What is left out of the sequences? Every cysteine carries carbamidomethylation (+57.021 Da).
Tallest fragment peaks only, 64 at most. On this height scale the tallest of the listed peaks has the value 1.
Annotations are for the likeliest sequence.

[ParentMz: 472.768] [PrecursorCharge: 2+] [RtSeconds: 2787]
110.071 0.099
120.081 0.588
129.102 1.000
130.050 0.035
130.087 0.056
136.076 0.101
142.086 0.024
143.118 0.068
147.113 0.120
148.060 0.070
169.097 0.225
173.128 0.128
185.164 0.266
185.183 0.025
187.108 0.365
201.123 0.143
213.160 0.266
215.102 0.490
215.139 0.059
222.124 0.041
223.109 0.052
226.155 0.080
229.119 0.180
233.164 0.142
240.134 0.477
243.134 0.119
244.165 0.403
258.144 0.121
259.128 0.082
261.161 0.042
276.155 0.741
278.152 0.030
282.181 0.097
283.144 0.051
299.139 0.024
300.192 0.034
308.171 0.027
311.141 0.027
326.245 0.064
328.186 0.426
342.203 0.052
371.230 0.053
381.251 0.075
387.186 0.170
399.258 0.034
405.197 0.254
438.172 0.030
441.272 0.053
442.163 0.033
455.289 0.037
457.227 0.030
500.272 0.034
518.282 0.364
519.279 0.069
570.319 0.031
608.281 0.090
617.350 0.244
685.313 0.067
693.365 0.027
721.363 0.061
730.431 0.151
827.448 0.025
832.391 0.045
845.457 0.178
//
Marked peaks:
  148.060 y1
  276.155 y2
  405.197 y3
  518.282 y4
  617.350 y5
  730.431 y6
  845.457 y7
  215.102 b2
  328.186 b3
  130.050 y1-H2O
  258.144 y2-H2O
  259.128 y2-NH3
  387.186 y3-H2O
  500.272 y4-H2O
  827.448 y7-H2O
  187.108 a2
  300.192 a3
  326.245 LVL internal
  342.203 VLE internal
  371.230 LEK internal
  441.272 DLVL internal
  455.289 LVLE internal
Candidate: VDLVLEKE (99%)
Formula: C42H73N9O15
Matched intensity: 42%
Backbone bonds with an ion: 7 of 7
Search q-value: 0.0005
From protein: Ganglioside GM2 activator (GM2A, P17900)
Organism: Homo sapiens
Order taken from the database: none

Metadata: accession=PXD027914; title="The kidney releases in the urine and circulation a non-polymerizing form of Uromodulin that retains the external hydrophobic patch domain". Sample origin: Homo sapiens. Conditions of this sample: material: urine; method: Orbitrap Exploris 480, FAIMS 3 compensation voltages, 180 min gradient. The peptides result from digestion with trypsin. Fragmentation = HCD.